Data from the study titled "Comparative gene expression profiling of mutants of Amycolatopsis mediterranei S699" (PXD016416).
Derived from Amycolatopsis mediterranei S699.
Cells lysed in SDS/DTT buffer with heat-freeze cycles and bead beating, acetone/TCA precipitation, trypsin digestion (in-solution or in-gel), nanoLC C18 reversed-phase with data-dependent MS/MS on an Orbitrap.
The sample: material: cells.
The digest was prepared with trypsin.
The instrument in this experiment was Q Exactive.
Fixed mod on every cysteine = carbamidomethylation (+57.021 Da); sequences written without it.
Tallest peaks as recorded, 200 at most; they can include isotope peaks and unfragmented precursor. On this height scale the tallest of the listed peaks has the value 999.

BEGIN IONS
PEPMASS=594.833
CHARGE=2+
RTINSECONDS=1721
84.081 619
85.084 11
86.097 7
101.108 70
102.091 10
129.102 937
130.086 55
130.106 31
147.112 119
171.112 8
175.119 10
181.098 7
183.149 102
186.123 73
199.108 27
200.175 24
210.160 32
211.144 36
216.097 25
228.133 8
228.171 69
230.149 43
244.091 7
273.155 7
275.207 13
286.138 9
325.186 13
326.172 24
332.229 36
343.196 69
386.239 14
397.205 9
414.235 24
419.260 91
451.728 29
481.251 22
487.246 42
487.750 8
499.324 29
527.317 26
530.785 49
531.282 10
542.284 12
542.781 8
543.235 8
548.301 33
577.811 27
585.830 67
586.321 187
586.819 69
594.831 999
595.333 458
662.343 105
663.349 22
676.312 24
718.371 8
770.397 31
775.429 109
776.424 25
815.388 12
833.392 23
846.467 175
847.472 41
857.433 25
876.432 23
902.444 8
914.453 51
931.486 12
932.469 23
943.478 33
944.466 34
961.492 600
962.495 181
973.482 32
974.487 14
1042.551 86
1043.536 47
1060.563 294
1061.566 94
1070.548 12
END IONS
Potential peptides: {"KVDALNESGKK": "almost certain"}
Modified residues: none
Molecular formula: C50H89N15O18
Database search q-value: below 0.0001
Protein: Small ribosomal subunit protein uS19 (rpsS, A0A9R0NRB4)
Position in protein: 18-28
Observed mass: 1187.651 Da
Order not fixed by the main ion series: none
Peak identities: 84.081 K-NH3 immonium | 85.084 K-NH3 immonium iso1 | 86.097 L/I immonium | 101.108 a1 | 129.102 y1-H2O | 130.086 y1-NH3 | 130.106 y1-H2O iso1 | 147.112 y1 | 186.123 int. GK | 200.175 a2 | 210.160 b2-H2O | 211.144 b2-NH3 | 216.097 int. NE-CO | 228.133 int. LN | 228.171 b2 | 244.091 int. NE | 273.155 int. SGK | 275.207 y2 | 286.138 int. VDA | 325.186 b3-H2O | 326.172 b3-NH3 | 332.229 y3 | 343.196 b3 | 386.239 a4 | 397.205 b4-NH3 | 414.235 b4 | 419.260 y4 | 481.251 y9++ | 499.324 a5 | 527.317 b5 | 530.785 y10++ | 531.282 y10++ iso1 | 548.301 y5 | 585.830 parent-H2O++ | 586.321 parent-NH3++ | 586.819 parent-NH3++ iso1 | 594.831 parent++ | 595.333 parent++ iso1 | 662.343 y6 | 663.349 y6 iso1 | 770.397 b7 | 775.429 y7 | 846.467 y8 | 847.472 y8 iso1 | 857.433 b8 | 914.453 b9 | 943.478 y9-H2O | 944.466 y9-NH3 | 961.492 y9 | 962.495 y9 iso1 | 1042.551 b10 | 1043.536 y10-NH3 | 1060.563 y10 | 1061.566 y10 iso1